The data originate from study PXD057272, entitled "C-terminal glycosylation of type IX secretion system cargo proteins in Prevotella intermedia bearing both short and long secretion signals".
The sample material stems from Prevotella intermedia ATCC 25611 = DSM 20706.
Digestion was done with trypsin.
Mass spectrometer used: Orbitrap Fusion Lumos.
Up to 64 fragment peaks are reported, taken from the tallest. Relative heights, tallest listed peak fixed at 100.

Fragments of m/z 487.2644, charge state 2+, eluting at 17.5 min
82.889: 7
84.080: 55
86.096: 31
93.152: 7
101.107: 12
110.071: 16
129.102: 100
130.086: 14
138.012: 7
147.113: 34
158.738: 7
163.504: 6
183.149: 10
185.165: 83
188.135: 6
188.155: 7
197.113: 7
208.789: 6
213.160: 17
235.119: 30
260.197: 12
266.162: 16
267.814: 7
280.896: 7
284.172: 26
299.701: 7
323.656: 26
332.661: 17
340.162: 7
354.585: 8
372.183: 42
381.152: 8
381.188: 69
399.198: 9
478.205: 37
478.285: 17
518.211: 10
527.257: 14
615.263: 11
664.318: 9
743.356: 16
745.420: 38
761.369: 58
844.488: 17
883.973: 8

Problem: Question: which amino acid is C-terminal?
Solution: K, that is, lysine.

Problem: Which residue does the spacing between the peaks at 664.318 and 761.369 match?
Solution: gap=97.051; residue=proline (P); residue mass=97.053

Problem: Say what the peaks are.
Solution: 147.113 y1 +K; 284.172 y2 +H; 399.198 y3 +D; 527.257 y4 +Q; 664.318 y5 +H; 332.661 y5++; 761.369 y6 +P; 381.188 y6++; 213.160 b2 +LV; 129.102 y1-H2O; 130.086 y1-NH3; 266.162 y2-H2O; 323.656 y5-H2O++; 743.356 y6-H2O; 372.183 y6-H2O++; 185.165 a2; 235.119 internal PH; 381.152 internal HQD; 478.205 internal PHQD; 518.211 internal HQDH; 615.263 internal PHQDH; 84.080 Imm-K-NH3; 86.096 Imm-L/I; 101.107 Imm-K; 110.071 Imm-H

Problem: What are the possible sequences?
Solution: LVPHQDHK (high)

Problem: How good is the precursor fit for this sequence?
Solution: By calculation the m/z is 487.2643, which means an error of +0.1 ppm.

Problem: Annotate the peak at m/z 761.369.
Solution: Ion y6 is the peak at m/z 761.369: the last 6 residues (PHQDHK), charge 1+.